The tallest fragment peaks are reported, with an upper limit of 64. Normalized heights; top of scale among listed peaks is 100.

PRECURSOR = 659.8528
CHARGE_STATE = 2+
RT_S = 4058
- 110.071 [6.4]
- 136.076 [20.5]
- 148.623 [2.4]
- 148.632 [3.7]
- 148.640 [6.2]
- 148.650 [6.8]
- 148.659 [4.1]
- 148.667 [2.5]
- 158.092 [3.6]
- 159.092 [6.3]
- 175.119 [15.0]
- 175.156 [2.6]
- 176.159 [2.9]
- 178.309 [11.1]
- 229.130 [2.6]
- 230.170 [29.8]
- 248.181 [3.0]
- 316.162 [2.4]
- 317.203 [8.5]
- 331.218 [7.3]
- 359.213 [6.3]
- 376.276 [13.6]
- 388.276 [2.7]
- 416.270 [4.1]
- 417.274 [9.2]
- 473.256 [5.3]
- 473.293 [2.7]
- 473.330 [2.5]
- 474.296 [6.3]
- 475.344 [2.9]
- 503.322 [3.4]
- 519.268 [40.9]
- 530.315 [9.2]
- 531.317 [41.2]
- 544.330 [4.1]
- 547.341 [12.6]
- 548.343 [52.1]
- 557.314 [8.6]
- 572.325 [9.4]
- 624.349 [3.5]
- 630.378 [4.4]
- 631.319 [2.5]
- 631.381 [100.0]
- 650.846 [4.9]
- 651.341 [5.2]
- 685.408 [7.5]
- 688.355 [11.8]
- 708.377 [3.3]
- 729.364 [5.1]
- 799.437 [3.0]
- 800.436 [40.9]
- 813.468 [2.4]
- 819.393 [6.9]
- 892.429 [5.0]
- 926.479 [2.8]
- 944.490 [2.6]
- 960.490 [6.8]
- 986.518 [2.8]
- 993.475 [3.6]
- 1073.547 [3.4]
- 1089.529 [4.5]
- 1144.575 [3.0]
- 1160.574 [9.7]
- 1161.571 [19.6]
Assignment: [TMT6plex]-ENVLDWSAR
Certainty: confident, 99%
Mods: a TMT 6/10/11-plex tag on the N-terminus
Chemical formula: C55[13C]4H92N15[15N]O18
Share of listed intensity explained: 33%
Bond coverage: 8 of 8
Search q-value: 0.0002
Neutral mass: 1317.691 Da
Fragment matches: 175.12 -> y1 +R, 519.27 -> y4 +WSA, 960.49 -> y8, 359.21 -> b1 +[TMT6plex]-E, 473.26 -> b2 +N, 572.33 -> b3 +V, 685.41 -> b4 +L, 800.44 -> b5 +D, 986.52 -> b6 +W, 1073.55 -> b7 +S, 1144.58 -> b8 +A, 158.09 -> y1-17, 229.13 -> y2-17, 316.16 -> y3-17, 729.36 -> y6-18, 331.22 -> a1, 544.33 -> a3, 650.85 -> p-18^2, 651.34 -> p-17^2, 159.09 -> imm W, 230.17 -> intact tag
Further peaks fit a co-eluting peptide: [TMT6plex]-TPEMMYTYATSAHSR (3+), giving 557.31 -> b3, 688.36 -> b4, 819.39 -> b5, 892.43 -> y8, 993.48 -> y9

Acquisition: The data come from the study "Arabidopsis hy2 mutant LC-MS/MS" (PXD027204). Sample origin: Arabidopsis thaliana. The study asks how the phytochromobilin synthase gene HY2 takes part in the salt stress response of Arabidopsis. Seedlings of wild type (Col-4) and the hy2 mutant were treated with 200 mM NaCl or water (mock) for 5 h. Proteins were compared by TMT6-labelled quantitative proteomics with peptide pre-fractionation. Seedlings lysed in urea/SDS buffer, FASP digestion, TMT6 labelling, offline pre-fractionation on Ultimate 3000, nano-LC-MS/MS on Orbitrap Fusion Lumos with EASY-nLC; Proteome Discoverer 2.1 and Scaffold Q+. Conditions of this sample: strain: Col-4; material: seedlings; genotype: wild type; medium: half-strength Murashige and Skoog, 1% sucrose, agar; fraction: 5. Proteolysis was carried out with trypsin. The spectra come from Orbitrap Fusion Lumos, and fragmentation was by HCD.